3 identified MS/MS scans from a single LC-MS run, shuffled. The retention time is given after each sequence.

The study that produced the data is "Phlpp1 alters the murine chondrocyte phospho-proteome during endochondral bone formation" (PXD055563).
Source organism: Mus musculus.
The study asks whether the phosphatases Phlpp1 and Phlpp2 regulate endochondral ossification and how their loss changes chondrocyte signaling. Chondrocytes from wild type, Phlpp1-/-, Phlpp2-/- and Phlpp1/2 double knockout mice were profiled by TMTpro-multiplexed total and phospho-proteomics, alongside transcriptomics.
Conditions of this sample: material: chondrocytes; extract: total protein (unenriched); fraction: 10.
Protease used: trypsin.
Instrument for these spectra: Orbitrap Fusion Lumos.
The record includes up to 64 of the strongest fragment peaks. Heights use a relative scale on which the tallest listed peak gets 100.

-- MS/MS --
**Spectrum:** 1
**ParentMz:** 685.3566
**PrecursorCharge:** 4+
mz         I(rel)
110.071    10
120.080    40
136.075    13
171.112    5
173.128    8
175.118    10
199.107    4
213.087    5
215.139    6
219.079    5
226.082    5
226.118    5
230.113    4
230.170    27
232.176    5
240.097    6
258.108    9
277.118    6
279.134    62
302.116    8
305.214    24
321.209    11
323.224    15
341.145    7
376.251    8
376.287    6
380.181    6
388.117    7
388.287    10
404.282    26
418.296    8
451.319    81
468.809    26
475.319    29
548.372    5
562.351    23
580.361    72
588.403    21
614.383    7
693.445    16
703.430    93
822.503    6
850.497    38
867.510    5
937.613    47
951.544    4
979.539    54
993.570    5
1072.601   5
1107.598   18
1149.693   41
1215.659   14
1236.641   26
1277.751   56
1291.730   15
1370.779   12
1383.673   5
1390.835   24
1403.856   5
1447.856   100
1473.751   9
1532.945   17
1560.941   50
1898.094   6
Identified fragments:
m/z 120.080: F immonium
m/z 219.079: int M(ox)A
m/z 230.113: int AAS
m/z 240.097: int EQ-18
m/z 258.108: int EQ
m/z 277.118: int FE
m/z 305.214: whole tag
m/z 376.287: a1
m/z 404.282: b1
m/z 451.319: y1
m/z 475.319: b2
m/z 562.351: y2-18
m/z 580.361: y2
m/z 588.403: b3
m/z 693.445: y3
m/z 703.430: b4
m/z 822.503: a5
m/z 850.497: b5
m/z 867.510: y5
m/z 951.544: a6
m/z 979.539: b6
m/z 1107.598: b7
m/z 1236.641: b8
m/z 1383.673: b9
Candidates: {"(tmtpro)-VALDFEQEM(ox)ATAASSSSLEK(tmtpro)": "very high"}
RT: 93.3 min

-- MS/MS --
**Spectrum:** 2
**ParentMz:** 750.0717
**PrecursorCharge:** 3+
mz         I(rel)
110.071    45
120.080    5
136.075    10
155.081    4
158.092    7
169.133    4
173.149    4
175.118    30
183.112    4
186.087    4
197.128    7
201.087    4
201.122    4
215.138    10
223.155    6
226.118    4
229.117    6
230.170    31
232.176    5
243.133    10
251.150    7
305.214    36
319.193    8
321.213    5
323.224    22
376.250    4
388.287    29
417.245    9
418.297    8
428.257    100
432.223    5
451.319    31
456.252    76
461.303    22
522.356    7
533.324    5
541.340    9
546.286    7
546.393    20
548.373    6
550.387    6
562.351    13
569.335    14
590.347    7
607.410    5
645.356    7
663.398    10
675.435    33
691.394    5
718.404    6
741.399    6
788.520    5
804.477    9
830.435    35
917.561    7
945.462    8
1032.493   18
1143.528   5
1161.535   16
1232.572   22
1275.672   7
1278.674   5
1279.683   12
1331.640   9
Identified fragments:
m/z 158.092: y1-17
m/z 175.118: y1
m/z 305.214: whole tag
m/z 417.245: y3
m/z 546.286: y4
m/z 546.393: b2
m/z 645.356: y5
m/z 675.435: b3
m/z 788.520: b4
m/z 804.477: int K(tmtpro)ELE
m/z 830.435: y7
m/z 917.561: b5
m/z 945.462: y8
m/z 1032.493: y9
m/z 1143.528: y10-18
m/z 1161.535: y10
m/z 1232.572: y11
m/z 1331.640: y12
Candidates: {"LK(tmtpro)ELEVAESDGQVELER": "very high"}
RT: 71.3 min

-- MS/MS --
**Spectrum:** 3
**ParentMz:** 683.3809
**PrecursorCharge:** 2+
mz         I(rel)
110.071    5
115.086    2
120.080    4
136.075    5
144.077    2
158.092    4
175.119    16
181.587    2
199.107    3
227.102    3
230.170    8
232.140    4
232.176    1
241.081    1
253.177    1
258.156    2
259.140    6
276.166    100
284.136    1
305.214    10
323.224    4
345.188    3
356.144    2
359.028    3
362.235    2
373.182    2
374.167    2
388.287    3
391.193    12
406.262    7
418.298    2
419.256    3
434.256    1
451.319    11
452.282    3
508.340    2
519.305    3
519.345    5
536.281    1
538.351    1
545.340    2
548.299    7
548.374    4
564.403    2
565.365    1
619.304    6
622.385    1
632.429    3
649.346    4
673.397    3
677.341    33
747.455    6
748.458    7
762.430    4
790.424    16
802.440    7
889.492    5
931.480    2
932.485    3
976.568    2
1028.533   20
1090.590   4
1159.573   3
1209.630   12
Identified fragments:
m/z 158.092: y1-17
m/z 175.119: y1
m/z 258.156: y2-18
m/z 259.140: y2-17
m/z 276.166: y2
m/z 305.214: whole tag
m/z 373.182: y3-18
m/z 374.167: y3-17
m/z 391.193: y3
m/z 406.262: b1
m/z 519.345: b2
m/z 619.304: y5
m/z 632.429: b3
m/z 747.455: b4
m/z 1090.590: b7
Candidates: {"(tmtpro)-TLLDIDN(deam)TR": "very high"}
RT: 80.5 min